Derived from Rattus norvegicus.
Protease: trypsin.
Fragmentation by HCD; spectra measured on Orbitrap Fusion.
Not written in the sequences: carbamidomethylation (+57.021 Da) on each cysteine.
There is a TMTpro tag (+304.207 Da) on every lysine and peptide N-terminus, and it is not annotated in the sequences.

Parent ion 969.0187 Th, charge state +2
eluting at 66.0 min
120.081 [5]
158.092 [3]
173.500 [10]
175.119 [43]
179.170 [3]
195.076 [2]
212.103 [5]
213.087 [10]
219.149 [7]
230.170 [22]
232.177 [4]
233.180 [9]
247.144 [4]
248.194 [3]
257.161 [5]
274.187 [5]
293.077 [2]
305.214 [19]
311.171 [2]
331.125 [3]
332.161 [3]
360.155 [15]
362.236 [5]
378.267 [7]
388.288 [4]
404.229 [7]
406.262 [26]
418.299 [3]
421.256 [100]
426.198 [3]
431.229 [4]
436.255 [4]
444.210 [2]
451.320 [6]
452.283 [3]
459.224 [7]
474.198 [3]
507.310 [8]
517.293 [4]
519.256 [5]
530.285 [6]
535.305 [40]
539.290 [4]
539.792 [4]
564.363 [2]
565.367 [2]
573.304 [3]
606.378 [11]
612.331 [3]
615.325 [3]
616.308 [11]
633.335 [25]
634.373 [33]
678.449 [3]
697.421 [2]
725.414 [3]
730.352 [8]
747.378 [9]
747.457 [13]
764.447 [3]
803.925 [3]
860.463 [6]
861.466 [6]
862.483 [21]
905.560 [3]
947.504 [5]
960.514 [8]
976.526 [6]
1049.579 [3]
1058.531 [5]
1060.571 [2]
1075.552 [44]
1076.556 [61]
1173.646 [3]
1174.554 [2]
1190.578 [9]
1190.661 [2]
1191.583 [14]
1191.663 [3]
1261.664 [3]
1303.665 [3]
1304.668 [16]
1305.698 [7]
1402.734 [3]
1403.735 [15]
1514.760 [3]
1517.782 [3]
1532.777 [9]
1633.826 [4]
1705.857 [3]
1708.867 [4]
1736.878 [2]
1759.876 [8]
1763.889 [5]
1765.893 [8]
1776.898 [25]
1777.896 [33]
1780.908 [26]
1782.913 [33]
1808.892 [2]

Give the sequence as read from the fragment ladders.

The precursor ion at m/z 969.0187 carries charge 2+, so its neutral mass is 1936.023 Da.

y ladder, starting at 19.018 for water plus a proton, read from the C-terminus:
y1 175.119: +156.101 = R
y2 274.187: +99.068 = V
y3 421.256: +147.069 = F
y5 633.335: +212.079 = maybe D + P; order not shown
y6 747.378: +114.043 = N
y7 860.463: +113.085 = L/I
y9 1075.552: +215.089 = maybe N + T, or Q + S; order not shown
y10 1190.578: +115.026 = D
y11 1303.665: +113.087 = L/I
y12 1402.734: +99.069 = V
Interval from the last y ion to the full peptide (MH+): 534.30 = maybe E + T, or M + V, after taking off the terminal +304.21; order not shown

In the b series, reading runs from the N-terminus and begins at a proton (1.007):
b1 406.262: +405.255 = T with the terminal +304.21
b2 535.305: +129.043 = E
b3 634.373: +99.068 = V
b4 747.457: +113.084 = L/I
b5 862.483: +115.026 = D
b6 976.526: +114.043 = N
b8 1190.661: +214.135 = maybe L/I + T; order not shown

Joining the ladders at b 976.526 and y 860.463: 101.05 = T

From these steps alone: TEVLDNTLN<212.079>FVR. L = Leu or Ile.

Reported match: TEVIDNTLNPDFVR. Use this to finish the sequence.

PD weighs 212.080, for the gap of 212.079.
Calculated mass 1936.023 Da; observed 1936.023 Da.

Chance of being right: 99%
Peaks accounted for: y3 421.256; y9 1075.552; y1 175.119; b2 535.305; b3 634.373; b1 406.262; y5 633.335; b5 862.483; whole tag 305.214; int(PDF) 360.155; b4 747.457; y5-NH3 616.308; a3 606.378; int(PD) 213.087; y6 747.378; y10 1190.578; y6-NH3 730.352; p-NH3^2 960.514; a2 507.310; a1 378.267; y3-NH3 404.229; int(FV-CO) 219.149; int(PDFV) 459.224; b6 976.526; y7 iso1 861.466; y7 860.463; y4-NH3 519.256; y2 274.187; F immonium 120.081; y2-NH3 257.161; y9-NH3 1058.531; int(NP) 212.103; b2-H2O 517.293; int(FV) 247.144; int(DNT) 331.125; y1-NH3 158.092; int(NPDF) 474.198; y12 1402.734; b8 iso1 1191.663; y13-NH3 1514.760; y11 1303.665; y5-H2O 615.325; b8 1190.661; int(IDNT) 444.210